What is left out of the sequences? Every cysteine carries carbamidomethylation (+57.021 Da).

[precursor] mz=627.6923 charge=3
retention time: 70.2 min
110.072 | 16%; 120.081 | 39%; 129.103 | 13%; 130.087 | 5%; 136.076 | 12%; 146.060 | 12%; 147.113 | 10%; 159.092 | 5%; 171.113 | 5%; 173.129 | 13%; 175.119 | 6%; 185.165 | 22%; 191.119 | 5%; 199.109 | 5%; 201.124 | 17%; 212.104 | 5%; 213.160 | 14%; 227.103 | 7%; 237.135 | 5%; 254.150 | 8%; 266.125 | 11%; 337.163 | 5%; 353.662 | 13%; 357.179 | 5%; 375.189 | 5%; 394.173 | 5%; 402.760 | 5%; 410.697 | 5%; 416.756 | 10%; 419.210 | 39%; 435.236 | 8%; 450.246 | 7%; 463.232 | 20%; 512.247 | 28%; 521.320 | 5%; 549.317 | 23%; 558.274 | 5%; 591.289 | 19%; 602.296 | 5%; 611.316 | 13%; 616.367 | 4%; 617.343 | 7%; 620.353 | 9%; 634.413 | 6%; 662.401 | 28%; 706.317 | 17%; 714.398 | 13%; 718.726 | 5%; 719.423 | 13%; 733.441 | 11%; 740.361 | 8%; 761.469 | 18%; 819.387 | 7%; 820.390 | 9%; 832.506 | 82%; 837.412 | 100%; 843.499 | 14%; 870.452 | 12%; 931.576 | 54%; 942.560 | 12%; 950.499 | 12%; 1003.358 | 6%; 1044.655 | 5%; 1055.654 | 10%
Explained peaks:
110.072: H immonium
171.113: int. VA
185.165: a_2
199.109: int. PE-CO
213.160: b_2
227.103: int. PE
237.135: int. VH
266.125: int. QH
337.163: int. AQH
357.179: y_3-H2O
375.189: y_3
410.697: y_7-NH3^2+
416.756: b_8^2+
419.210: y_7^2+
450.246: int. LAQH
463.232: int. PEVH
512.247: y_4
521.320: a_5
549.317: b_5
591.289: int. PEVHQ
611.316: y_5
662.401: b_6
706.317: int. PEVHQD
740.361: y_6
761.469: b_7
820.390: y_7-NH3
832.506: b_8
837.412: y_7
931.576: b_9
950.499: y_8
1044.655: b_10
Best candidate: VLAQHIVAVLPEVHQDL
ID confidence: confident
PTMs: none; Bond coverage: 11 of 16; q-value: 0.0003; Protein: N-acetyl-D-glucosamine kinase (nagk, A0A0R4IUJ5); Protein's organism: Danio rerio; Observed mass: 1880.055 Da; Cleavage: one end was not made by the enzyme

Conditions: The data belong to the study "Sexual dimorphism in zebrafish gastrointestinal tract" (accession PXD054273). The sample material stems from Danio rerio. Sample details: material: gastrointestinal tract. Protease for the digest: trypsin. Which instrument and fragmentation? Q Exactive HF and HCD.